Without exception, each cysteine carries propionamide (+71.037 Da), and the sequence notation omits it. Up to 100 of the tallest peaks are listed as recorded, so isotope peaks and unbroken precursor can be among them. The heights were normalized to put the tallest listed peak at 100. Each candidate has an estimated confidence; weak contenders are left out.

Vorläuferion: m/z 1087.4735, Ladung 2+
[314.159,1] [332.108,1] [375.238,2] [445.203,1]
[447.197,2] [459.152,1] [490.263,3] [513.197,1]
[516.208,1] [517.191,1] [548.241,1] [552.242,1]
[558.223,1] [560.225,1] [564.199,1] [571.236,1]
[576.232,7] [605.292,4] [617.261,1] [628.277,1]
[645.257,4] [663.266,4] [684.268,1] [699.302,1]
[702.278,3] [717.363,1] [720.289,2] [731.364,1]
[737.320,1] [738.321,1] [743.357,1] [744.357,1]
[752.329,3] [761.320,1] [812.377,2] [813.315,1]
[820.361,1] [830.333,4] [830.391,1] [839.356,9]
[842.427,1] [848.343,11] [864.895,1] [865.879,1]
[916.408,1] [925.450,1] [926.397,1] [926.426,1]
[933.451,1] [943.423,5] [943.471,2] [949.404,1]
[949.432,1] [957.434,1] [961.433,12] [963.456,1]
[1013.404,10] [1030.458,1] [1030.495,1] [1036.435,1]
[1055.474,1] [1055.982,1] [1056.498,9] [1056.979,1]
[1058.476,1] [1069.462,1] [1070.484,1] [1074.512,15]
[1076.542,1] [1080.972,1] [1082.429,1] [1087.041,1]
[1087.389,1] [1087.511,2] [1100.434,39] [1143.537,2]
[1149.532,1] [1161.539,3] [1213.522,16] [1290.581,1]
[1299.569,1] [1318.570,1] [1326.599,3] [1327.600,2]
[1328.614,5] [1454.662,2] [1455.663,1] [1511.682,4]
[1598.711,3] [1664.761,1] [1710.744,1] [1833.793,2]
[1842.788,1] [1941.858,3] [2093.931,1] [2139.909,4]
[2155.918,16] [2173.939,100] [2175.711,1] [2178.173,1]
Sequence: MTVDESGQLISCSM[Oxidation]DDTVR
Estimated probability: 99%
PTMs: oxidation on M14
Monoisotopic mass: 2172.9337 Da
Mass error: -0.6 ppm
Matched intensity: 79%
Backbone bonds with an ion: 15 of 18
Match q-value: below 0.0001
Protein: WD repeat-containing protein 1 (WDR1, O75083)
Protein's organism: Homo sapiens
Interpreted peaks: internal-DES (332.11) | y3 (375.24) | b4 (447.20) | y4 (490.26) | a5 (548.24) | b5-18 (558.22) | b5 (576.23) | y5 (605.29) | b6-18 (645.26) | b6 (663.27) | b7-18 (702.28) | b7 (720.29) | y6 (752.33) | b8-18 (830.33) | y7 (839.36) | b8 (848.34) | b9-18 (943.42) | y8-64 (949.40) | b9 (961.43) | y8 (1013.40) | y9-64 (1036.44) | prec-64^2 (1055.47) | prec-64^2 13C (1055.98) | b10-18 (1056.50) | b10 (1074.51) | y9-18 (1082.43) | y9 (1100.43) | b11-18 (1143.54) | b11 (1161.54) | y10 (1213.52) | b12-17 (1318.57) | y11 (1326.60) | y11 13C (1327.60) | y12 (1454.66) | y12 13C (1455.66) | y13 (1511.68) | y14 (1598.71) | y15-17 (1710.74) | y16 (1842.79) | y17 (1941.86) | prec (2173.94)

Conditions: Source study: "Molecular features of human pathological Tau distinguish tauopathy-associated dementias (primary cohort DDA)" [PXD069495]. Species of origin: Homo sapiens. The sample: material: cerebral cortex; clinical group: Alzheimer disease; extract: sarkosyl-insoluble fraction. enzyme=trypsin. The experiment used timsTOF Pro as its mass spectrometer.